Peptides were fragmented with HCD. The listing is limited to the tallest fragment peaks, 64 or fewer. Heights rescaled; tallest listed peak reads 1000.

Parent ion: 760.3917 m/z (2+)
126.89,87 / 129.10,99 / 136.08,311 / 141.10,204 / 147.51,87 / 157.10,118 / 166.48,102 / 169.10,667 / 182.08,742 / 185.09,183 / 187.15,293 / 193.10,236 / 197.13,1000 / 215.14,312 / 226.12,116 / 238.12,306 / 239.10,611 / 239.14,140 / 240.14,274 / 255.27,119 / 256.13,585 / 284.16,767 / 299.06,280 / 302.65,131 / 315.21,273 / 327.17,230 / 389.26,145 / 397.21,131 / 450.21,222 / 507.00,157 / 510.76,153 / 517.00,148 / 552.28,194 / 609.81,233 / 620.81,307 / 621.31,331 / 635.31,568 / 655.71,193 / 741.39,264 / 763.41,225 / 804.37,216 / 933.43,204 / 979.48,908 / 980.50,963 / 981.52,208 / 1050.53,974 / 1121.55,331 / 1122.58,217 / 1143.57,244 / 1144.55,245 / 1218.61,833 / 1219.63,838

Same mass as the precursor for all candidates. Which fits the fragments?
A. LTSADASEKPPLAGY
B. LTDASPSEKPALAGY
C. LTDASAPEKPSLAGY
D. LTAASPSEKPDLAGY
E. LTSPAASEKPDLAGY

Option E. Looking at matched b and y ions, we get 5 for A, 3 for B, 3 for C, 6 for D and 10 for E.

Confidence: 99%
Explained peaks: 197.13 [b2-H2O], 1050.53 [y10], 979.48 [y9], 1218.61 [y12], 284.16 [b3-H2O], 182.08 [y1], 169.10 [int PA], 239.10 [y2], 256.13 [int SPA], 635.31 [y6], 1121.55 [y11], 215.14 [b2], 136.08 [imm Y], 238.12 [int SPA-H2O], 187.15 [a2], 240.14 [int PAA], 609.81 [y12^2], 327.17 [int SPAA], 763.41 [y7], 141.10 [int PA-CO], 552.28 [y11-H2O^2], 185.09 [int SP], 397.21 [int PDLA], 157.10 [int SP-CO]